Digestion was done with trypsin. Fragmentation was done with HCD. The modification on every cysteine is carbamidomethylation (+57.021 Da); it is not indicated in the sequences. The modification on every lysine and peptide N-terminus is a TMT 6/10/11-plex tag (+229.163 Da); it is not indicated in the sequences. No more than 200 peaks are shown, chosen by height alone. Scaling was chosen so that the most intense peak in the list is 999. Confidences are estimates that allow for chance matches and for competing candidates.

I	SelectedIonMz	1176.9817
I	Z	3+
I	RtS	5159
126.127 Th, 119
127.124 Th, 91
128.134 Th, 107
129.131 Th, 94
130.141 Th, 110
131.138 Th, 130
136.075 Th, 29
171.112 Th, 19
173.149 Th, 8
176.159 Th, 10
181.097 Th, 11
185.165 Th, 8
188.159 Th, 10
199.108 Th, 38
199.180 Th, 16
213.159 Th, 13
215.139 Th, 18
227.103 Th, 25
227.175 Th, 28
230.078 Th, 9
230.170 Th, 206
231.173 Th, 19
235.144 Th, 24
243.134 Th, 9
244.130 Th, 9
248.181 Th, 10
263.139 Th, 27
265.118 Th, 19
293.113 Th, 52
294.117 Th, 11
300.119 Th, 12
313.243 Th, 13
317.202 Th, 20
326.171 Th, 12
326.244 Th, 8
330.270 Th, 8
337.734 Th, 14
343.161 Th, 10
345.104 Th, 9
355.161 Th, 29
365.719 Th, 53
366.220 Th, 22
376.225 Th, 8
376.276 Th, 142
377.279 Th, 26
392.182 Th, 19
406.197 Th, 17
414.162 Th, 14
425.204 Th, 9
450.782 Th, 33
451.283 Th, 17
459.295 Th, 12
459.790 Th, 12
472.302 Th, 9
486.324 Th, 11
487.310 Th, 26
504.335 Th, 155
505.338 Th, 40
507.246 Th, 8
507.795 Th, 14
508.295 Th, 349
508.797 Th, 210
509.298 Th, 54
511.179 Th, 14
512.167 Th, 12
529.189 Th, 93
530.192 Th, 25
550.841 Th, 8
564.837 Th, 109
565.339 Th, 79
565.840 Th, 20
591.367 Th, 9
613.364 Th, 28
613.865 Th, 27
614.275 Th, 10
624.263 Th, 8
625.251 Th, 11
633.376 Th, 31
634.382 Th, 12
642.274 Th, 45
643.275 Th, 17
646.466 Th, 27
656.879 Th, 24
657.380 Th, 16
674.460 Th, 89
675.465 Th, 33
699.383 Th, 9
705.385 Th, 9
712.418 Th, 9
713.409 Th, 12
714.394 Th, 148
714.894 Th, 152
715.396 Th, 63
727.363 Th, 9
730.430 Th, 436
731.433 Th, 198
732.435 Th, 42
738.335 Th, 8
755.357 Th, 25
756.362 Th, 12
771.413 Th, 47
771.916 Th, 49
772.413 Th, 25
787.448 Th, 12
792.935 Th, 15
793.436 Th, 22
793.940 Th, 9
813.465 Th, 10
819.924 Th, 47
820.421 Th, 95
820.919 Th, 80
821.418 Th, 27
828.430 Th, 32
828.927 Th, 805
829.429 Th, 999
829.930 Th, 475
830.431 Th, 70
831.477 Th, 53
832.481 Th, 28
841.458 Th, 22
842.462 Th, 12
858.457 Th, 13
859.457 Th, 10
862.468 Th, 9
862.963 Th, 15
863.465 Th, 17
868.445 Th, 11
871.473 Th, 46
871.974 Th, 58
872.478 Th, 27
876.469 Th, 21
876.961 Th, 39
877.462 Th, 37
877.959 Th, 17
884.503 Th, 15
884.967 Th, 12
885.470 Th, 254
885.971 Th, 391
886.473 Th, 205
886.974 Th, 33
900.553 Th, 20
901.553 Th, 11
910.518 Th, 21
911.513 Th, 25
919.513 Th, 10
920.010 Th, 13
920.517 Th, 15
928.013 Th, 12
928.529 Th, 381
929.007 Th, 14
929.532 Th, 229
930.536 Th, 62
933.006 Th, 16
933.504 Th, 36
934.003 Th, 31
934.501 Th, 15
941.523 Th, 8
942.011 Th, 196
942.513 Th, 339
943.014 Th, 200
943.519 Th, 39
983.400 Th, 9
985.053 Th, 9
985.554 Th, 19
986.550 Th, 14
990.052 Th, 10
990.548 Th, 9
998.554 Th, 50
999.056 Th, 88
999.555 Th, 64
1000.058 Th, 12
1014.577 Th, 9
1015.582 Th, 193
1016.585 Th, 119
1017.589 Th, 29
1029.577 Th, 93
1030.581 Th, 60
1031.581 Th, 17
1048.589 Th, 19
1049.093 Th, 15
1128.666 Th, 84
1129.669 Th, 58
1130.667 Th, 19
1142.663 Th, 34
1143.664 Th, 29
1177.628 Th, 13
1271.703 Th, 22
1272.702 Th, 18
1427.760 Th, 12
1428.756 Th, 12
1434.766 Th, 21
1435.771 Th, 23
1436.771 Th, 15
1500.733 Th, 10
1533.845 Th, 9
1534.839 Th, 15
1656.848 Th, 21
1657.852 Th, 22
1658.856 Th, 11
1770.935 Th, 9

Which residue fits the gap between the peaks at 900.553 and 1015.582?
Observed difference: 115.029. Matching residue: aspartate (D). Residue mass: 115.027.

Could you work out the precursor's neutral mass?
First m/z − 1.00728, then × 3: 3527.923 Da.

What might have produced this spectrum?
SKPEDLPSDNDILIVYELTPTPEQK
P(correct): 99%

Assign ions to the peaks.
829.429 -> b11^2 iso1, 828.927 -> b11^2, 829.930 -> b11^2 iso2, 730.430 -> y4, 885.971 -> b12^2 iso1, 928.529 -> y6, 508.295 -> b5^2, 942.513 -> b13^2 iso1, 885.470 -> b12^2, 929.532 -> y6 iso1, 508.797 -> b5^2 iso1, 230.170 -> cleaved tag, 886.473 -> b12^2 iso2, 943.014 -> b13^2 iso2, 731.433 -> y4 iso1, 942.011 -> b13^2, 1015.582 -> b5, 504.335 -> y2, 714.894 -> b9^2 iso1, 714.394 -> b9^2, 376.276 -> y1, 131.138 -> reporter, 1016.585 -> b5 iso1, 126.127 -> reporter, 130.141 -> reporter, 564.837 -> b6^2, 128.134 -> reporter, 820.421 -> b11-17^2, 129.131 -> reporter, 1029.577 -> y7, 529.189 -> PSDND internal, 127.124 -> reporter, 674.460 -> b2, 999.056 -> b14^2 iso1, 1128.666 -> b6, 820.919 -> b11-17^2 iso1, 565.339 -> b6^2 iso1, 830.431 -> b11^2 iso3, 999.555 -> b14^2 iso2, 715.396 -> b9^2 iso2, 930.536 -> y6 iso2, 1030.581 -> y7 iso1, 1129.669 -> b6 iso1, 509.298 -> b5^2 iso2, 831.477 -> y5, 365.719 -> y4^2, 293.113 -> YE internal, 998.554 -> b14^2, 771.916 -> b10^2 iso1, 771.413 -> b10^2, 819.924 -> b11-18^2, 642.274 -> PSDNDI internal, 732.435 -> y4 iso2, 505.338 -> y2 iso1, 943.519 -> b13^2 iso3, 876.961 -> b12-17^2, 199.108 -> TP internal, 877.462 -> b12-17^2 iso1, 933.504 -> b13-17^2, 1142.663 -> y8, 886.974 -> b12^2 iso3, 450.782 -> b4^2, 675.465 -> b2 iso1, 633.376 -> y3, 934.003 -> b13-17^2 iso1, 1017.589 -> b5 iso2, 1143.664 -> y8 iso1, 355.161 -> PEQ internal, 136.075 -> Imm-Y, 227.175 -> IL internal, 832.481 -> y5 iso1, 613.364 -> b7^2, 646.466 -> a2, 613.865 -> b7^2 iso1, 263.139 -> VY internal, 821.418 -> b11-17^2 iso2, 377.279 -> y1 iso1, 487.310 -> y2-17, 530.192 -> PSDND internal iso1, 227.103 -> PE internal, 772.413 -> b10^2 iso2, 235.144 -> VY-28 internal, 656.879 -> b8^2, 1435.771 -> y10 iso1, 1657.852 -> b11 iso1, 1271.703 -> y9, 366.220 -> y4^2 iso1, 910.518 -> y6-18, 1656.848 -> b11, 1434.766 -> y10, 876.469 -> b12-18^2, 900.553 -> b4, 565.840 -> b6^2 iso2, 317.202 -> b1, 985.554 -> y15-18^2, 231.173 -> cleaved tag iso1, 392.182 -> VYE internal, 265.118 -> YE-28 internal, 1130.667 -> b6 iso2, 171.112 -> TP-28 internal, 215.139 -> LT internal, 1272.702 -> y9 iso1, 877.959 -> b12-17^2 iso2, 1031.581 -> y7 iso2, 643.275 -> PSDNDI internal iso1, 451.283 -> b4^2 iso1, 406.197 -> YEL internal, 657.380 -> b8^2 iso1, 933.006 -> b13-18^2, 199.180 -> IL-28 internal, 1534.839 -> y11 iso1, 934.501 -> b13-17^2 iso2, 1436.771 -> y10 iso2, 337.734 -> b2^2, 414.162 -> PSDN internal, 213.159 -> IV internal, 634.382 -> y3 iso1, 713.409 -> y4-17, 1000.058 -> b14^2 iso3, 326.171 -> DLP internal, 300.119 -> PSD internal, 901.553 -> b4 iso1, 294.117 -> YE internal iso1, 1658.856 -> b11 iso2, 181.097 -> TP-18 internal, 486.324 -> y2-18, 813.465 -> y5-18, 343.161 -> NDI internal, 1533.845 -> y11, 699.383 -> KPED internal, 345.104 -> DND internal, 230.078 -> DN internal, 705.385 -> b9-18^2, 712.418 -> y4-18, 243.134 -> EL internal, 425.204 -> PTPE internal, 326.244 -> LIV internal, 185.165 -> IV-28 internal, 376.225 -> IVY internal, 507.246 -> YELT internal

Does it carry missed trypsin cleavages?
None.

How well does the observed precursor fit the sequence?
A theoretical m/z of 1176.9813 puts the error at +0.4 ppm.